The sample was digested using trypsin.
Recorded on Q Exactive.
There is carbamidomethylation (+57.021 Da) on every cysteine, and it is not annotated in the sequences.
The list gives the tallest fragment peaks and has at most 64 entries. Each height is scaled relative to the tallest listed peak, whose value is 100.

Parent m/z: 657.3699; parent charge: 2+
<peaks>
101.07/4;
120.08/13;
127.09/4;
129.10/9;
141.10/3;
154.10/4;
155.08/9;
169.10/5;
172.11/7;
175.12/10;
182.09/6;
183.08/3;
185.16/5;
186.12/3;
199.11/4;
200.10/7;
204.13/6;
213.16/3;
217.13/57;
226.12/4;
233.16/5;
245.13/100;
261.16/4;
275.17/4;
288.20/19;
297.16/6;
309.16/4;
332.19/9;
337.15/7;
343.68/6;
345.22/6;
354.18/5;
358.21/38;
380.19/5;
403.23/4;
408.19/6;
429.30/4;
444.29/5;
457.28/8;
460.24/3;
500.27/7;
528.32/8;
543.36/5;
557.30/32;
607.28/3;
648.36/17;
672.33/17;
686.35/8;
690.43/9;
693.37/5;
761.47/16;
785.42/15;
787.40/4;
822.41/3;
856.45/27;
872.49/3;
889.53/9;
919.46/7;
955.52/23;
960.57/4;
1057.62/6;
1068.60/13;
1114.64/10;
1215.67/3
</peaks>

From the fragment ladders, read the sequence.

Taking the precursor at m/z 657.3699 with its charge of 2+, we get a neutral mass of 1312.725 Da.

The y-ion series, read from the C-terminus, with a start of 19.018 (water plus a proton):
y1 175.12: +156.10 = R
y2 288.20: +113.08 = L/I
y3 345.22: +57.02 = G
y4 444.29: +99.07 = V
y5 543.36: +99.07 = V
y6 690.43: +147.07 = F
y7 761.47: +71.04 = A
y8 889.53: +128.06 = Q
y9 960.57: +71.04 = A
y10 1057.62: +97.05 = P
y11 1114.64: +57.02 = G
Last y ion to MH+: 199.09 = perhaps A + Q (order unknown)

The b series is read from the N-terminus and starts from a proton (1.007):
b2 200.10: +199.09 = perhaps A + Q (order unknown)
b4 354.18: +154.08 = perhaps G + P (order unknown)

Combined: [199.09 Da]GPAQAFVVGLR. These steps give only the mass of each gap. Mass does not tell L from I, so L stands for either.

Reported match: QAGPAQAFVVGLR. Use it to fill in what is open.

199.09 Da is QA, whose residues add up to 199.096.
Calculated mass 1312.725 Da; observed 1312.725 Da.

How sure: 99%
Fragment annotation: 175.12 [y1] | 288.20 [y2] | 345.22 [y3] | 444.29 [y4] | 543.36 [y5] | 690.43 [y6] | 761.47 [y7] | 889.53 [y8] | 960.57 [y9] | 1057.62 [y10] | 1114.64 [y11] | 200.10 [b2] | 354.18 [b4] | 182.09 [b2-H2O] | 183.08 [b2-NH3] | 337.15 [b4-NH3] | 408.19 [b5-NH3] | 607.28 [b7-NH3] | 101.07 [a1] | 172.11 [a2] | 648.36 [p-H2O++] | 226.12 [int AGP] | 297.16 [int PAQ] | 120.08 [imm. F]
Likely interfering peptide: PFIVAIDGPAGAGK [z=2] - 204.13 [y2] | 245.13 [b2] | 275.17 [y3] | 332.19 [y4] | 358.21 [b3] | 403.23 [y5] | 457.28 [b4] | 528.32 [b5] | 557.30 [y7] | 672.33 [y8] | 785.42 [y9] | 856.45 [y10] | 955.52 [y11] | 1068.60 [y12] | 1215.67 [y13]